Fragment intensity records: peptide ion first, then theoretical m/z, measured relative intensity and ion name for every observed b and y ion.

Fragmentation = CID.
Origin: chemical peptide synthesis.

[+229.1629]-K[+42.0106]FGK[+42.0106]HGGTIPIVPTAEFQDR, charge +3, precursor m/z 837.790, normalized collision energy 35
400.276 0.02 (b1)
433.704 0.02 (y7^2)
456.269 0.13 (b5^2)
482.230 0.02 (y8^2)
484.779 0.10 (b6^2)
513.290 0.13 (b7^2)
531.764 0.02 (y9^2)
547.344 0.03 (b2)
563.814 0.43 (b8^2)
565.273 0.05 (y4)
588.306 0.02 (y10^2)
604.366 0.01 (b3)
620.356 0.97 (b9^2)
636.833 0.13 (y11^2)
668.882 0.01 (b10^2)
694.315 0.04 (y5)
725.424 0.24 (b11^2)
743.899 0.01 (y13^2)
765.353 0.02 (y6)
772.409 0.03 (y14^2)
774.471 0.41 (b4)
800.920 0.03 (y15^2)
823.485 0.05 (b13^2)
866.400 0.01 (y7)
869.450 0.03 (y16^2)
874.009 0.03 (b14^2)
909.527 0.01 (b15^2)
911.530 0.06 (b5)
963.453 0.51 (y8)
968.552 0.02 (b6)
974.049 0.01 (b16^2)
983.013 0.01 (y18^2)
1062.521 0.11 (y9)
1126.621 0.02 (b8)
1169.126 0.03 (b19^2)
1175.605 0.04 (y10)
1239.705 0.10 (b9)
1272.658 1.00 (y11)
1385.742 0.04 (y12)
1600.833 0.01 (y15)

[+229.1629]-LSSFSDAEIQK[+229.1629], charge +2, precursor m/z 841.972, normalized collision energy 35
343.254 0.13 (b1)
376.276 0.23 (y1)
430.286 0.12 (b2)
504.334 0.24 (y2)
517.318 0.13 (b3)
617.418 0.36 (y3)
664.387 0.16 (b4)
746.461 0.13 (y4)
751.419 0.09 (b5)
817.498 1.00 (y5)
866.446 0.98 (b6)
932.525 0.11 (y6)
937.483 0.13 (b7)
1019.557 0.22 (y7)
1066.525 0.39 (b8)
1166.625 0.12 (y8)
1179.609 0.19 (b9)
1253.657 0.15 (y9)
1307.668 0.14 (b10)
1340.690 0.32 (y10)

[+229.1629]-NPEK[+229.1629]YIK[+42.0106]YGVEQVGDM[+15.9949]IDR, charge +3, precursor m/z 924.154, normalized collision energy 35
344.213 0.23 (b1)
403.230 0.02 (y3)
464.287 0.10 (b4^2)
475.224 0.02 (y8^2)
539.745 0.03 (y9^2)
545.818 0.26 (b5^2)
550.265 0.12 (y4)
570.308 0.04 (b3)
589.280 0.03 (y10^2)
602.361 0.42 (b6^2)
665.292 0.03 (y5)
687.413 1.00 (b7^2)
699.322 0.01 (y12^2)
722.314 0.34 (y6)
768.945 0.89 (b8^2)
784.375 0.04 (y13^2)
797.456 0.48 (b9^2)
821.382 0.08 (y7)
840.917 0.01 (y14^2)
846.990 0.63 (b10^2)
911.511 0.41 (b11^2)
927.566 0.03 (b4)
949.441 0.13 (y8)
975.540 0.53 (b12^2)
1025.075 0.52 (b13^2)
1078.483 0.12 (y9)
1090.630 0.11 (b5)
1101.077 0.04 (y16^2)
1111.099 0.78 (b15^2)
1177.552 0.05 (y10)
1184.617 0.05 (b16^2)
1203.714 0.11 (b6)
1214.125 0.42 (y18^2)
1234.573 0.22 (y11)
1241.159 0.01 (b17^2)
1298.672 0.29 (b18^2)
1373.819 0.11 (b7)
1397.637 0.24 (y12)
1536.883 0.04 (b8)
1567.742 0.07 (y13)
1680.826 0.02 (y14)
1692.973 0.07 (b10)

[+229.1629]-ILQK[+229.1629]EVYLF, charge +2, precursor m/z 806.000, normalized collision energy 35
343.254 0.06 (b1)
456.338 0.03 (b2)
471.331 0.05 (b4^2)
535.852 0.33 (b5^2)
584.397 0.05 (b3)
585.387 0.46 (b6^2)
666.918 1.00 (b7^2)
723.460 0.78 (b8^2)
941.655 0.01 (b4)
1027.603 0.04 (y6)
1070.697 0.02 (b5)
1155.661 0.03 (y7)
1169.766 0.03 (b6)
1268.745 0.08 (y8)
1332.829 0.01 (b7)

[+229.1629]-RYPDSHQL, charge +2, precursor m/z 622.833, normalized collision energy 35
242.629 0.06 (y4^2)
260.160 0.06 (y2)
381.211 0.15 (b4^2)
386.271 0.07 (b1)
397.219 0.04 (y3)
424.727 0.03 (b5^2)
484.251 0.42 (y4)
493.256 0.34 (b6^2)
549.335 0.27 (b2)
557.286 1.00 (b7^2)
599.278 0.10 (y5)
646.387 0.01 (b3)
696.331 0.07 (y6)
761.414 0.87 (b4)
848.446 0.04 (b5)
859.394 0.04 (y7)
985.505 0.10 (b6)

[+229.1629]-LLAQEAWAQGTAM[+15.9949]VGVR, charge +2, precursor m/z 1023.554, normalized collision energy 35
331.209 0.08 (y3)
343.254 0.28 (b1)
430.277 0.08 (y4)
456.338 0.45 (b2)
527.375 0.42 (b3)
577.313 0.03 (y5)
648.350 0.05 (y6)
655.434 0.41 (b4)
749.397 0.06 (y7)
784.477 0.90 (b5)
806.419 0.26 (y8)
852.430 0.03 (y16^2)
855.514 1.00 (b6)
934.477 0.27 (y9)
1005.515 0.41 (y10)
1041.593 0.48 (b7)
1112.630 0.59 (b8)
1191.594 0.34 (y11)
1240.689 0.40 (b9)
1262.631 0.39 (y12)
1297.710 0.08 (b10)
1391.674 0.18 (y13)
1398.758 0.11 (b11)
1469.795 0.08 (b12)
1519.732 0.14 (y14)
1590.769 0.21 (y15)
1616.830 0.05 (b13)
1703.853 0.13 (y16)
1715.899 0.06 (b14)
1772.920 0.01 (b15)
1871.989 0.06 (b16)

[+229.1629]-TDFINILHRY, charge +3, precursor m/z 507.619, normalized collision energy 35
182.081 0.03 (y1)
238.124 0.12 (y3^2)
294.666 0.14 (y4^2)
331.218 0.01 (b1)
338.182 0.16 (y2)
351.208 0.10 (y5^2)
408.230 0.12 (y6^2)
464.772 0.16 (y7^2)
475.241 0.91 (y3)
588.325 1.00 (y4)
592.337 0.11 (b8^2)
701.409 0.18 (y5)
706.397 0.21 (b4)
815.452 0.04 (y6)
820.440 0.80 (b5)
933.524 0.18 (b6)
1046.608 0.05 (b7)

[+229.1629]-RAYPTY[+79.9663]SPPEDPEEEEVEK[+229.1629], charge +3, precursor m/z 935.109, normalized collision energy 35
376.276 0.04 (y1)
386.271 0.02 (b1)
457.308 0.02 (b2)
505.318 0.07 (y2)
531.255 0.01 (b6^2)
574.771 0.04 (b7^2)
604.387 0.07 (y3)
609.309 0.03 (y8^2)
620.372 0.14 (b3)
623.297 0.02 (b8^2)
733.429 0.06 (y4)
736.345 0.08 (b10^2)
779.870 0.01 (y11^2)
793.858 1.00 (b11^2)
818.472 0.01 (b5)
828.396 0.28 (y12^2)
842.385 0.01 (b12^2)
862.472 0.07 (y5)
871.912 0.03 (y13^2)
906.906 0.05 (b13^2)
971.427 0.05 (b14^2)
991.515 0.05 (y6)
1035.948 0.06 (b15^2)
1061.502 0.04 (b6)
1092.477 0.11 (y16^2)
1100.470 0.09 (b16^2)
1120.557 0.03 (y7)
1148.534 0.13 (b7)
1150.004 0.11 (b17^2)
1174.009 0.02 (y17^2)
1214.525 0.04 (b18^2)
1217.610 0.52 (y8)
1332.637 0.03 (y9)
1471.682 0.01 (b10)
1558.732 0.02 (y11)
1586.709 0.06 (b11)
1655.785 0.01 (y12)

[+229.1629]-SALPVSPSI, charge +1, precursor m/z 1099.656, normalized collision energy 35
316.187 0.02 (y3)
317.202 0.04 (b1)
388.239 0.25 (b2)
403.219 0.03 (y4)
501.323 0.89 (b3)
502.287 0.02 (y5)
598.376 0.09 (b4)
599.340 0.20 (y6)
697.445 0.54 (b5)
712.424 0.07 (y7)
783.461 0.02 (y8)
784.477 1.00 (b6)
881.529 0.01 (b7)
968.561 0.14 (b8)

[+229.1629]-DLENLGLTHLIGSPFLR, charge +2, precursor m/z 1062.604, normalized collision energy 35
345.197 0.19 (b1)
435.271 0.02 (y3)
458.281 0.19 (b2)
532.324 0.20 (y4)
587.324 0.57 (b3)
611.835 0.06 (b9^2)
619.356 0.16 (y5)
627.372 0.01 (y11^2)
668.377 0.13 (b10^2)
676.378 0.73 (y6)
701.367 0.56 (b4)
724.919 0.05 (b11^2)
769.446 0.12 (y14^2)
789.462 0.63 (y7)
796.946 0.06 (b13^2)
814.451 0.60 (b5)
833.967 0.07 (y15^2)
845.472 0.09 (b14^2)
871.472 0.57 (b6)
890.509 0.09 (y16^2)
902.546 0.35 (y8)
919.006 0.12 (b15^2)
975.549 0.26 (b16^2)
984.556 0.65 (b7)
1039.605 0.48 (y9)
1085.604 0.34 (b8)
1140.652 0.66 (y10)
1222.663 0.34 (b9)
1253.736 0.15 (y11)
1310.758 1.00 (y12)
1335.747 0.49 (b10)
1423.842 0.23 (y13)
1448.831 0.55 (b11)
1505.853 0.10 (b12)
1537.885 0.58 (y14)
1592.885 0.03 (b13)
1666.927 0.12 (y15)
1689.937 0.03 (b14)
1780.012 0.23 (y16)
1837.006 0.03 (b15)
1950.090 0.12 (b16)

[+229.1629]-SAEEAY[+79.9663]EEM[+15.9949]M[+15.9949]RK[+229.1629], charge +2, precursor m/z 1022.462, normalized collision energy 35
317.202 0.06 (b1)
376.276 0.30 (y1)
388.239 0.12 (b2)
517.282 0.48 (b3)
532.377 0.07 (y2)
542.770 0.01 (y6^2)
646.325 0.56 (b4)
679.412 0.06 (y3)
699.803 0.06 (y8^2)
717.362 0.17 (b5)
764.325 0.11 (y9^2)
826.448 0.27 (y4)
828.846 0.04 (y10^2)
834.828 0.12 (b11^2)
864.365 0.14 (y11^2)
955.490 0.44 (y5)
960.391 1.00 (b6)
1084.533 0.12 (y6)
1089.434 0.42 (b7)
1218.476 0.35 (b8)
1327.562 0.13 (y7)
1365.512 0.14 (b9)
1398.600 0.19 (y8)
1512.547 0.08 (b10)
1527.642 0.11 (y9)
1656.685 0.08 (y10)
1668.648 0.09 (b11)
1727.722 0.06 (y11)

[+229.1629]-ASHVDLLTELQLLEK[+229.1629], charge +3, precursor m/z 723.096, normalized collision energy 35
376.276 0.27 (y1)
426.742 0.02 (b6^2)
483.285 0.03 (b7^2)
505.318 0.51 (y2)
525.298 0.03 (b3)
533.808 0.03 (b8^2)
598.330 0.23 (b9^2)
601.863 0.03 (y8^2)
618.402 0.32 (y3)
624.367 0.01 (b4)
654.872 0.31 (b10^2)
714.947 0.02 (y10^2)
731.486 0.10 (y4)
775.443 1.00 (b12^2)
831.985 0.81 (b13^2)
859.545 0.06 (y5)
896.506 0.64 (b14^2)
965.562 0.08 (b7)
972.629 0.02 (y6)
1308.736 0.01 (b10)

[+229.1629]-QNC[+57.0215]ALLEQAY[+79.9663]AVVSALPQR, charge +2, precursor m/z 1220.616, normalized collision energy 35
358.229 0.08 (b1)
400.230 0.54 (y3)
470.782 0.02 (y9^2)
472.272 0.20 (b2)
513.314 0.34 (y4)
584.352 0.19 (y5)
592.297 0.02 (y10^2)
627.816 0.05 (y11^2)
632.302 0.38 (b3)
671.383 0.72 (y6)
691.845 0.06 (y12^2)
703.339 0.57 (b4)
756.366 0.11 (y13^2)
770.452 0.59 (y7)
812.908 0.11 (y14^2)
816.424 1.00 (b5)
869.520 0.34 (y8)
904.969 0.13 (y16^2)
929.508 0.86 (b6)
940.557 0.42 (y9)
984.984 0.29 (y17^2)
1058.550 0.98 (b7)
1183.587 0.92 (y10)
1186.609 0.89 (b8)
1254.624 0.50 (y11)
1257.646 0.35 (b9)
1382.683 0.11 (y12)
1500.676 0.24 (b10)
1511.725 0.24 (y13)
1571.713 0.27 (b11)
1624.809 0.58 (y14)
1670.781 0.39 (b12)
1737.894 0.33 (y15)
1769.849 0.55 (b13)
1808.931 0.18 (y16)
1856.881 0.03 (b14)
1927.919 0.11 (b15)
1968.961 0.09 (y17)

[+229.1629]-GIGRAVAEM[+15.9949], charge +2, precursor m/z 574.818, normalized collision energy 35
166.053 0.05 (y1)
295.096 0.05 (y2)
307.203 0.03 (b4^2)
342.721 0.03 (b5^2)
366.133 0.05 (y3)
392.256 0.05 (b6^2)
427.774 0.10 (b7^2)
465.201 0.05 (y4)
492.295 1.00 (b8^2)
749.361 0.03 (y7)
783.504 0.05 (b6)
854.541 0.08 (b7)
862.445 0.03 (y8)
983.584 0.23 (b8)